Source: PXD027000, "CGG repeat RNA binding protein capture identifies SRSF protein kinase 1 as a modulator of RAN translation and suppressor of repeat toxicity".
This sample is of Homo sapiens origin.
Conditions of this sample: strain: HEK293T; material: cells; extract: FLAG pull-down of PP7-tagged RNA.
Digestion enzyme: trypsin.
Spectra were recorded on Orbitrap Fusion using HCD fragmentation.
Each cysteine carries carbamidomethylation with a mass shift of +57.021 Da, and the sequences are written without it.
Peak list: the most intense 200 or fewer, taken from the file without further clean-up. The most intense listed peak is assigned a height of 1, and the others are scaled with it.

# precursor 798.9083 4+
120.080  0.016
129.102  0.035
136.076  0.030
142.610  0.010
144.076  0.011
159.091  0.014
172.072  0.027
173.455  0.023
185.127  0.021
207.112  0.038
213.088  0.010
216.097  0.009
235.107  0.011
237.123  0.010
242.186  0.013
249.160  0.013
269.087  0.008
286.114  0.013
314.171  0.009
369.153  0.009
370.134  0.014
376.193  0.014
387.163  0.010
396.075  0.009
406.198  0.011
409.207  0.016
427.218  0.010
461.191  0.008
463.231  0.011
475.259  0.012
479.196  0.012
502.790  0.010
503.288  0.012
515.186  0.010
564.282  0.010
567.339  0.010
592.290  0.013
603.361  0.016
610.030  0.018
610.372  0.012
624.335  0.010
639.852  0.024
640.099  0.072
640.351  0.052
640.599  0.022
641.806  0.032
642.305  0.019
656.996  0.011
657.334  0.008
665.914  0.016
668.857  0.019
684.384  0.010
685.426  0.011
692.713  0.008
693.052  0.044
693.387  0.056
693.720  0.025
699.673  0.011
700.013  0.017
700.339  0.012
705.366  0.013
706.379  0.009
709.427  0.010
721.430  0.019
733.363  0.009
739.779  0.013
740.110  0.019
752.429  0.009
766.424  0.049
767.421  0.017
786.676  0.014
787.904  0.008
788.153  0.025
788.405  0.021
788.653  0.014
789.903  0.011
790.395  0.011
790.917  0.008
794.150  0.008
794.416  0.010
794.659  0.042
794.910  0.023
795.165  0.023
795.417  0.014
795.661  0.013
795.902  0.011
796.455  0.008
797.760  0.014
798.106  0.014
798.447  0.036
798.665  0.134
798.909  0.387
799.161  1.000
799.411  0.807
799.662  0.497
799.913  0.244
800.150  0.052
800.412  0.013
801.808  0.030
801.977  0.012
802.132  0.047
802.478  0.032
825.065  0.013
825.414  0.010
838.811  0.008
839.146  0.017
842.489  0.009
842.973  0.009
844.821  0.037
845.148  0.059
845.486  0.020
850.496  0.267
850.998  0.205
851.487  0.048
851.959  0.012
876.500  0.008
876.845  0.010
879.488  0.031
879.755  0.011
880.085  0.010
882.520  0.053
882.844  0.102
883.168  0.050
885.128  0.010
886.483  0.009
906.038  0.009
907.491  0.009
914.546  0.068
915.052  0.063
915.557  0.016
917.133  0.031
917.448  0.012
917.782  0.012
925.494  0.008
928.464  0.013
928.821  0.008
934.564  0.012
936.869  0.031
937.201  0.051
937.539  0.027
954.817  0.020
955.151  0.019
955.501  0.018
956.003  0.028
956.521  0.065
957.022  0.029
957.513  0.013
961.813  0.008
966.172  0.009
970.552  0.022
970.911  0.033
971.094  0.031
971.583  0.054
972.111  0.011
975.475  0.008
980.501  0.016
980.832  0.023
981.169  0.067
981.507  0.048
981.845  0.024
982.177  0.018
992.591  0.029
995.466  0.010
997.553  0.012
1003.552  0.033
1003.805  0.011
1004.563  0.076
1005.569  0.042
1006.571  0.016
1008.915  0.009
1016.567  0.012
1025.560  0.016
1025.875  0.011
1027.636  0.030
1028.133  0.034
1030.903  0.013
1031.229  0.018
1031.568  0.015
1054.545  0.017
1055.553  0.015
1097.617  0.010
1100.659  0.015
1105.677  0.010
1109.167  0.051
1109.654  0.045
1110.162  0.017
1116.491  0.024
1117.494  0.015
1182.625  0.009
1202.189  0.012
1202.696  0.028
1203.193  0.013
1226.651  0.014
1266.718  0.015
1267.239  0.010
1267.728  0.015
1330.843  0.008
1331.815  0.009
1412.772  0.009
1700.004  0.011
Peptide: SFGTEDR(+10)PTDR(+10)PIPPR(+10)DEVFEYIIFR(+10), probability 55%; or another sequence or form, probability 45%
Matched peaks: 120.080 imm(F), 136.076 imm(Y), 185.127 y1, 207.112 a2, 235.107 b2, 641.806 b11++, 642.305 b11++ M+1, 693.052 y16+++, 693.387 y16+++ M+1, 693.720 y16+++ M+2, 699.673 b18+++, 700.013 b18+++ M+1, 721.430 y5, 794.416 p-H2O++++, 794.659 p-NH3++++, 794.910 p-NH3++++ M+1, 795.165 p-NH3++++ M+2, 795.417 p-NH3++++ M+3, 798.909 p++++, 799.161 p++++ M+1, 799.411 p++++ M+2, 799.662 p++++ M+3, 907.491 y14++, 956.003 y15++, 975.475 b17-H2O++, 980.501 y7-NH3, 997.553 y7, 1116.491 b10, 1117.494 b10 M+1